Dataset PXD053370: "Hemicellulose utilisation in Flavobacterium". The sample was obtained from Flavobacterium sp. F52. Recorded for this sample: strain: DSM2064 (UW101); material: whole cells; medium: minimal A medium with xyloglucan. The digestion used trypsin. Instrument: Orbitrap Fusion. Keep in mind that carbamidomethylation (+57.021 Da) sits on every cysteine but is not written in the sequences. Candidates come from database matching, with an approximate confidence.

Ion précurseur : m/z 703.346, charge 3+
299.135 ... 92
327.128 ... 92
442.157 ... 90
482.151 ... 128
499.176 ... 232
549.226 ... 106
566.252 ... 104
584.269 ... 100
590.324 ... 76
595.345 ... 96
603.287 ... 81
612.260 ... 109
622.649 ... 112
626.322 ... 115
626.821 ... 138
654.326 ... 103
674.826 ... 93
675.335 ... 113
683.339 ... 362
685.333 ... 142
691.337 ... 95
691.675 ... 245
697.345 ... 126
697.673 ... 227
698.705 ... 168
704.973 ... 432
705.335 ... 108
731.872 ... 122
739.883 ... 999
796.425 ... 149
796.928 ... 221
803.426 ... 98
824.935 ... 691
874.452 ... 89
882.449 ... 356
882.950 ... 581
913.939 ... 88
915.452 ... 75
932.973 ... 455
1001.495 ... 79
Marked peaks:
mz,ion
327.128,b3-H2O
442.157,b4-H2O
499.176,b5-H2O
595.345,y5
612.260,b6-H2O
626.322,y10 2+
626.821,y10 2+ 13C
674.826,y11-NH3 2+
683.339,y11 2+
697.345,p-H2O 3+
697.673,p-NH3 3+
739.883,y12 2+
796.425,y13 2+
796.928,y13 2+ 13C
824.935,y14 2+
882.449,y15 2+
882.950,y15 2+ 13C
932.973,y16 2+
1001.495,y8
Candidate peptides:
1) ENTDGILNHIENYFTSLK	99%
Modified residues: none; Molecular formula: C93H142N24O32; Theoretical neutral mass: 2107.0222 Da; Matched intensity: 66%; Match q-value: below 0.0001